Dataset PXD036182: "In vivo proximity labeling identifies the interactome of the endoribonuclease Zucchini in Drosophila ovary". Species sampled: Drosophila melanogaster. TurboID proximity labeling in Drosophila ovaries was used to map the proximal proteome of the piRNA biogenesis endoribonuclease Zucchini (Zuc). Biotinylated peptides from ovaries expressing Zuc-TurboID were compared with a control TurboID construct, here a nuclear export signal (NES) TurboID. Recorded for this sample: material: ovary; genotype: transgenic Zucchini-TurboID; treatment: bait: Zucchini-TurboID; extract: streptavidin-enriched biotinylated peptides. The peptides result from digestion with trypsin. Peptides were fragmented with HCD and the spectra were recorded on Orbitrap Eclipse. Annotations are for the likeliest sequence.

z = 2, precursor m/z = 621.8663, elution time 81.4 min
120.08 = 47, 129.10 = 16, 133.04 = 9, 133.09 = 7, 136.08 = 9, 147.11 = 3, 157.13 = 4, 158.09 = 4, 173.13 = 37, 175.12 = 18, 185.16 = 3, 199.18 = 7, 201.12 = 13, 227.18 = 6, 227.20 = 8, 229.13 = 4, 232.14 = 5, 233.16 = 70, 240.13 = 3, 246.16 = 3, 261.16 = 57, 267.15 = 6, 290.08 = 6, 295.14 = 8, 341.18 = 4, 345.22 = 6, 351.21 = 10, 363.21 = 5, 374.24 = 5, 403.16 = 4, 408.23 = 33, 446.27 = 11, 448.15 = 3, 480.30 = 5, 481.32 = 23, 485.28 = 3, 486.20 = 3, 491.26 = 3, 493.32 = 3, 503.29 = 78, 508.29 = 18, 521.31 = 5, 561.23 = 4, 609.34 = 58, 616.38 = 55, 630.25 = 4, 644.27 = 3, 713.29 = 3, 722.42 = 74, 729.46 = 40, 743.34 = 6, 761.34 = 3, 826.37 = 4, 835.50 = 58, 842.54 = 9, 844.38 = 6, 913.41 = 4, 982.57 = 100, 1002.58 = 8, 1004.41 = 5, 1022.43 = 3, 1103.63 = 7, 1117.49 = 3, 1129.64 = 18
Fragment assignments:
120.08	F immonium
136.08	Y immonium
158.09	y1-NH3
175.12	y1
199.18	LL-CO internal
227.18	LL internal
232.14	y2
233.16	a2
261.16	b2
267.15	FF-CO internal
295.14	FF internal
345.22	y3
374.24	FLL internal
408.23	b3
491.26	y4-NH3
493.32	a4
508.29	y4
521.31	b4
609.34	y5
722.42	y6
835.50	y7
982.57	y8
1129.64	y9
Likeliest peptide: IFFLLTYLGR (prob. 99%)
Mods: none; Elemental formula: C63H95N13O13; Share of listed intensity explained: 59%; Backbone bonds with an ion: 9 of 9; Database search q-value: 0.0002; From protein: Dual E2 ubiquitin-conjugating enzyme/E3 ubiquitin-protein ligase BIRC6 (Bruce, A0A0B4KG50); Protein's organism: Drosophila melanogaster; Precursor neutral mass: 1241.718 Da; Residues whose order the peaks leave open: none